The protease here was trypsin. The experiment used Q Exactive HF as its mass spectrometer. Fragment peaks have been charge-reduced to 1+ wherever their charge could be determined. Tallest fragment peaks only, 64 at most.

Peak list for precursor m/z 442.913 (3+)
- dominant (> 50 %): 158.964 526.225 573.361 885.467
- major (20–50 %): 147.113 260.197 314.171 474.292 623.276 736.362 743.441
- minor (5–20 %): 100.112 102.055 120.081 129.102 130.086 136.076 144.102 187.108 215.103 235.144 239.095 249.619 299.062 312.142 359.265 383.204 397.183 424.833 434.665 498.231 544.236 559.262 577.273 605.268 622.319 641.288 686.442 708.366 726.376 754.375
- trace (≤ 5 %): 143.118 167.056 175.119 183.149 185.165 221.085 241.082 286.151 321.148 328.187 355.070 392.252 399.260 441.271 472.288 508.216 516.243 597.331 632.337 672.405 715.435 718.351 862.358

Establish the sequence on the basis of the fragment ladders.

With a charge of 3+, the precursor at m/z 442.913 amounts to 1325.717 Da as a neutral molecule.

With water plus a proton (19.018) as the starting point, the y ladder from the C-terminus reads:
y1 147.113: +128.095 = K
y2 260.197: +113.084 = L/I
y3 359.265: +99.068 = V
y4 474.292: +115.027 = D
y5 573.361: +99.069 = V
y6 686.442: +113.081 = L/I
Last y ion to whole peptide (MH+): 640.28 = an unassigned stretch

b ladder as read from the N-terminus, with a proton (1.007) as the base:
b ion 544.236: +543.229 = an unassigned stretch
b ion 641.288: +97.052 = P
b ion 754.375: +113.087 = L/I

Putting the steps together: (543.229 Da)PLVDVLK. This is not a full sequence. Any L could be I.

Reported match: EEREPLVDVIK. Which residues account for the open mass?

- EERE: calculated 543.229, observed 543.229
Whole peptide: calculated 1325.719 Da, measured 1325.717.

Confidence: 0.99
Peak labels: 102.055 = a1, 129.102 = y1-H2O, 130.086 = y1-NH3, 147.113 = y1, 187.108 = int. VD-CO, 215.103 = int. VD, 241.082 = b2-H2O, 260.197 = y2, 286.151 = int. ER, 312.142 = b5-H2O++, 314.171 = int. VDV, 321.148 = b5++, 328.187 = int. LVD, 359.265 = y3, 383.204 = int. REP, 392.252 = y7++, 397.183 = b3-H2O, 474.292 = y4, 516.243 = a4, 526.225 = b4-H2O, 544.236 = b4, 573.361 = y5, 623.276 = b5-H2O, 641.288 = b5, 686.442 = y6, 726.376 = a6, 736.362 = b6-H2O, 754.375 = b6